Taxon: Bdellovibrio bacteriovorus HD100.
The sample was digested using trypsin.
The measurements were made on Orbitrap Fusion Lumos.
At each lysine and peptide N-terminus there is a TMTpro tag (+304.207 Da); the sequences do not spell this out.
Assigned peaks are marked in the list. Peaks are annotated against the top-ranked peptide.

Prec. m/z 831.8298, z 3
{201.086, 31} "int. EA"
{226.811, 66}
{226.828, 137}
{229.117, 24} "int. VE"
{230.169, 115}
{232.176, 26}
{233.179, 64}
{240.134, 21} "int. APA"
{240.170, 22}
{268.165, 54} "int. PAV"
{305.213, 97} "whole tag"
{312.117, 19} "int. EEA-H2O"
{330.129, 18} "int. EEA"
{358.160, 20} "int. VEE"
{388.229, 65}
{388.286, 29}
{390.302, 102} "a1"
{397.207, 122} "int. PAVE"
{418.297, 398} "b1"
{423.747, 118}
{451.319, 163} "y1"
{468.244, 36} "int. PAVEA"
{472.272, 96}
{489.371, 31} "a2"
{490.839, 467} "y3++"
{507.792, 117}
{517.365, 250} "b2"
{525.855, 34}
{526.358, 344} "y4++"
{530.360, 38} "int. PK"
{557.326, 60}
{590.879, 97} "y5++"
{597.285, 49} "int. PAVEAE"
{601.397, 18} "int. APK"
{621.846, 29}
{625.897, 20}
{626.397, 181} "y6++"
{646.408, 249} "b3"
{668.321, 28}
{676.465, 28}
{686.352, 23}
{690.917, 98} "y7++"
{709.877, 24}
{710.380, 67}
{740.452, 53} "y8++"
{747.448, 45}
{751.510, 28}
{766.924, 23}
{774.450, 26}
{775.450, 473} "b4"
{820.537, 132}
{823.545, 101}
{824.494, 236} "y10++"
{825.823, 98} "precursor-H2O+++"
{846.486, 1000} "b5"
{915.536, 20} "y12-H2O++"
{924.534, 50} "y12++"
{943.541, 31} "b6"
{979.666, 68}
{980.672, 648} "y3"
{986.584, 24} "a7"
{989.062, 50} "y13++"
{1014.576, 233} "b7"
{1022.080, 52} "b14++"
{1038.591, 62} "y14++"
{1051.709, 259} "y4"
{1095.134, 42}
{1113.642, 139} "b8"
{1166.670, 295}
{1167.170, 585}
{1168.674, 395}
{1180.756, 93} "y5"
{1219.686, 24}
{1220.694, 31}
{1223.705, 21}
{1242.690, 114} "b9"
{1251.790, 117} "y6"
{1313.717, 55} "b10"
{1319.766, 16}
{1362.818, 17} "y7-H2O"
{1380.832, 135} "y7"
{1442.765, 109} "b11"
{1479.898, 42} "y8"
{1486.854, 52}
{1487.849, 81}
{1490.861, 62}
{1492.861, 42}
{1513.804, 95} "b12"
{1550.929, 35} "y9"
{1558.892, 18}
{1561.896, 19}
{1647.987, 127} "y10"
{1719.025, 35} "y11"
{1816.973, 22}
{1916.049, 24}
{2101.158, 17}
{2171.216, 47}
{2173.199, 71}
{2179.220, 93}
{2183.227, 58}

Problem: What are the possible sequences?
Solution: LVEEAPAVEAEAPKK, 0.99

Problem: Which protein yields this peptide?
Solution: Uncharacterized protein (Bd0952, Q6MPA7), residues 110 to 124.

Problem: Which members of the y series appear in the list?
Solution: y1, y3, y4, y5, y6, y7, y8, y9, y10, y11, y12, y13 and y14.

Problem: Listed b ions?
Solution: b1, b2, b3, b4, b5, b6, b7, b8, b9, b10, b11, b12 and b14.

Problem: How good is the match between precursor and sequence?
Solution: Computed m/z 831.8297, giving +0.2 ppm error.